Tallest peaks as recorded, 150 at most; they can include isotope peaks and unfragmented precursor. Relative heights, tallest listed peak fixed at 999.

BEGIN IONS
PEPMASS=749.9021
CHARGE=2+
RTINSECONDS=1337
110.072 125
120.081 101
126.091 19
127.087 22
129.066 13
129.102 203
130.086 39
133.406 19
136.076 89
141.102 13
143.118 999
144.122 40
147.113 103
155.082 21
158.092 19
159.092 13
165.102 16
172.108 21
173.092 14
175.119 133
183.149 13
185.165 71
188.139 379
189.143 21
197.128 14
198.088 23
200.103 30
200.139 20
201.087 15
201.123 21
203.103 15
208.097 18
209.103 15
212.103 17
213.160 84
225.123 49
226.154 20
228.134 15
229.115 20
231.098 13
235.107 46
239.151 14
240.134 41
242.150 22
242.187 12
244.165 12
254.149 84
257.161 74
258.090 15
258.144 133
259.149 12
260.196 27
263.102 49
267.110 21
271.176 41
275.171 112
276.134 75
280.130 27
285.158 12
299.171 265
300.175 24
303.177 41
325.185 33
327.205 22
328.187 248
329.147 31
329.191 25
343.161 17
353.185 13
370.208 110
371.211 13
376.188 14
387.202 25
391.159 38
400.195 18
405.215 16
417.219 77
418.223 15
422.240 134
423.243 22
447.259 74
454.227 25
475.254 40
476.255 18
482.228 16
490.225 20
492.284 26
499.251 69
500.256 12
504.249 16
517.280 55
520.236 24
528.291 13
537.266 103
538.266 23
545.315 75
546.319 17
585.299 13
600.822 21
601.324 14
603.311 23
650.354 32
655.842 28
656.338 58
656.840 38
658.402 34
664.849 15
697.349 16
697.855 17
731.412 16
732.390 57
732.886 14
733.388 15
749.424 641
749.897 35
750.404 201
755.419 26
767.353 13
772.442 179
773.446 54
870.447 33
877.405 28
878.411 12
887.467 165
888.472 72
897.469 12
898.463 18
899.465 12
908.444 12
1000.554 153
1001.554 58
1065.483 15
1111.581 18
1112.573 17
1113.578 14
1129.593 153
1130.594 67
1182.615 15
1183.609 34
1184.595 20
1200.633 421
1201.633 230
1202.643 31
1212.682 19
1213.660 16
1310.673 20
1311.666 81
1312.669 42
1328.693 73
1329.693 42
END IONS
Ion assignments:
175.119	y1 +R
303.177	y2 +Q
417.219	y3 +N
545.315	y4 +K
658.402	y5 +I
772.442	y6 +N
887.467	y7 +D
1000.554	y8 +I
1129.593	y9 +E
1200.633	y10 +A
600.822	y10++
1328.693	y11 +Q
664.849	y11++
299.171	b2 +[+57.0215]-LQ
370.208	b3 +A
499.251	b4 +E
158.092	y1-NH3
400.195	y3-NH3
528.291	y4-NH3
755.419	y6-NH3
870.447	y7-NH3
1111.581	y9-H2O
1182.615	y10-H2O
1183.609	y10-NH3
1310.673	y11-H2O
1311.666	y11-NH3
655.842	y11-H2O++
656.338	y11-NH3++
353.185	b3-NH3
482.228	b4-NH3
143.118	a1
271.176	a2
749.897	precursor++
172.108	QA-CO internal
173.092	AE-CO internal
200.103	QA internal
200.139	NI-CO internal
201.087	AE internal
228.134	NI internal
242.187	IK internal
329.147	QAE internal
343.161	IDN internal
144.122	a1 isotope
300.175	b2 isotope
371.211	b3 isotope
418.223	y3 isotope
500.256	b4 isotope
546.319	y4 isotope
601.324	y10++ isotope
656.840	y11-NH3++ isotope
773.446	y6 isotope
888.472	y7 isotope
1001.554	y8 isotope
1130.594	y9 isotope
1201.633	y10 isotope
1202.643	y10 2nd isotope
1312.669	y11-NH3 isotope
1329.693	y11 isotope
Peptide candidates:
1) [+57.0215]-LQAEIDNIKNQR (0.85)
2) something unlisted (0.15)
Modified residues: carbamidomethylation on the N-terminus
Protein match: Keratin, type II cytoskeletal 7 (KRT7, P08729)
Residues: 318-329
Taxon: Homo sapiens
Residues the ladder does not order: none

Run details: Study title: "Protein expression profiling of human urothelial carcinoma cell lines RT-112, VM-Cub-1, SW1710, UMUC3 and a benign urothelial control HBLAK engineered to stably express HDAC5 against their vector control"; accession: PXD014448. Sample: Homo sapiens. Digestion protease: trypsin. Which instrument and fragmentation? Q Exactive and HCD.